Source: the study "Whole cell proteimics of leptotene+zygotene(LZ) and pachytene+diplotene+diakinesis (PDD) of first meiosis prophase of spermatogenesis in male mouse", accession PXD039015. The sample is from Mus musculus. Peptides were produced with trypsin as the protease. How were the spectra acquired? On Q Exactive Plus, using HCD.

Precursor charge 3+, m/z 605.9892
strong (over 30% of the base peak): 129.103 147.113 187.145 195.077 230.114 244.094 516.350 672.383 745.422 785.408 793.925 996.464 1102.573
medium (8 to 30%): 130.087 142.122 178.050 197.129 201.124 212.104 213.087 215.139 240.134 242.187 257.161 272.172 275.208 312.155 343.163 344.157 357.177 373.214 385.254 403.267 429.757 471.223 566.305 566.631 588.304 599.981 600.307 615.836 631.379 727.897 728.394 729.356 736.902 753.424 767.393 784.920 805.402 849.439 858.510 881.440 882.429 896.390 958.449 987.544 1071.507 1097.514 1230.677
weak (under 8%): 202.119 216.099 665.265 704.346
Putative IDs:
* TQNELKDEINDLQKK | 0.99
PTMs: none
Theoretical neutral mass: 1814.9374 Da
Precursor error: +4.6 ppm
Backbone bonds with an ion: 13 of 14
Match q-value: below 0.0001
Order not shown by the fragments: T1-Q2
Annotation: y_1 at 147.113 | y_2 at 275.208 | y_3 at 403.267 | y_4 at 516.350 | y_5 at 631.379 | y_6 at 745.422 | y_6++ at 373.214 | y_7 at 858.510 | y_7++ at 429.757 | y_8 at 987.544 | y_9 at 1102.573 | y_10 at 1230.677 | y_10++ at 615.836 | y_11++ at 672.383 | y_12++ at 736.902 | y_13++ at 793.925 | b_2 at 230.114 | b_3 at 344.157 | b_8 at 958.449 | y_1-H2O at 129.103 | y_1-NH3 at 130.087 | y_3-H2O at 385.254 | y_6-NH3 at 728.394 | y_12-H2O++ at 727.897 | y_13-H2O++ at 784.920 | y_13-NH3++ at 785.408 | y_14-NH3++ at 849.439 | b_2-H2O at 212.104 | b_2-NH3 at 213.087 | a_2 at 202.119 | prec-H2O+++ at 599.981 | prec-NH3+++ at 600.307 | internal NE-CO at 216.099 | internal LK at 242.187 | internal NE at 244.094 | internal QK at 257.161 | internal IND at 343.163 | internal NEL at 357.177 | internal NDLQ at 471.223